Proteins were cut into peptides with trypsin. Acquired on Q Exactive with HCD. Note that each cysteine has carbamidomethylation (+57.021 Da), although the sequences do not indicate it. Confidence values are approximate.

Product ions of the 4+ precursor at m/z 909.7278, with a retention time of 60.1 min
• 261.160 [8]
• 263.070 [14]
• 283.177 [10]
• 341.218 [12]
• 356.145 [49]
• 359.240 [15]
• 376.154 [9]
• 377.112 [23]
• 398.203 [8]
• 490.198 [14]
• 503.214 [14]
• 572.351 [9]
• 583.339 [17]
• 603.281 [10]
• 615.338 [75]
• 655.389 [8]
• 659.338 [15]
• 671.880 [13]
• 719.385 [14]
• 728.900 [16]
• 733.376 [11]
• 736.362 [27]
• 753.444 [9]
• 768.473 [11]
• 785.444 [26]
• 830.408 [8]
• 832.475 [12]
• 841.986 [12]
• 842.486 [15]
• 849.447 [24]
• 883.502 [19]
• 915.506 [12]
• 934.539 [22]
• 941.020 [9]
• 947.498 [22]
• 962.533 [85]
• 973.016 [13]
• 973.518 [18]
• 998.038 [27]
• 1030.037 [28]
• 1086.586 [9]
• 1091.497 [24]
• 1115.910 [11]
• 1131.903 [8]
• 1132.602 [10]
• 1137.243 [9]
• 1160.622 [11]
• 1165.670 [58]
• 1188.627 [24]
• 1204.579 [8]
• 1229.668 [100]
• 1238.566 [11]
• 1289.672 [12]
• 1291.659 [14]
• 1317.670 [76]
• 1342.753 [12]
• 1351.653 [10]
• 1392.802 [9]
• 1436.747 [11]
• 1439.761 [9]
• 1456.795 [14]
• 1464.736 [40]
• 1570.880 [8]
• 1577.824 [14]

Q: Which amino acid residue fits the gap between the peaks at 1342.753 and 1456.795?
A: The two peaks differ by 114.042; this matches asparagine (N), residue mass 114.043.

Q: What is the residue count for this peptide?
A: The peptide is 31 residues long.

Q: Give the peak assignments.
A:
261.160  internal FL
263.070  internal DM[Oxidation]
283.177  internal PGK
341.218  internal ILN
356.145  internal PEE
359.240  y3
376.154  internal DM[Oxidation]I
377.112  internal NDM[Oxidation]
398.203  internal PGKD
490.198  internal LNDM[Oxidation]
503.214  internal PEEF
572.351  y5
583.339  y11-64^2
615.338  y11^2
655.389  y6-64
659.338  b11^2
671.880  y12^2
719.385  y6
728.900  y13^2
753.444  y14-64^2
768.473  y7-64
785.444  y14^2
832.475  y7
841.986  y15^2
842.486  y15^2 M+1
849.447  b7
883.502  y8-64
915.506  y16^2
934.539  a8
941.020  y17-64^2
947.498  y8
962.533  b8
973.016  y17^2
973.518  y17^2 M+1
998.038  y18-64^2
1030.037  y18^2
1086.586  y19^2
1137.243  y29^3
1165.670  y11-64
1188.627  b10
1229.668  y11
1289.672  a11
1317.670  b11
1342.753  y12
1392.802  y13-64
1436.747  a12
1439.761  y13-17
1456.795  y13
1464.736  b12
1577.824  b13

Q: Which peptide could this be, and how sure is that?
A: LLSSYRELPEEFLNDM[Oxidation]ILNLPGKDIM[Oxidation]NVLAR (99%)

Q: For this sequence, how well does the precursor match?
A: The error is +2.3 ppm, given a calculated m/z of 909.7257.

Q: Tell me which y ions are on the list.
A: y3, y5, y6, y7, y8, y11, y12, y13, y14, y15, y16, y17, y18, y19 and y29.

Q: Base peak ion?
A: The signal at m/z 1229.668 is annotated y11: the last 11 residues (PGKDIMNVLAR), charge 1+.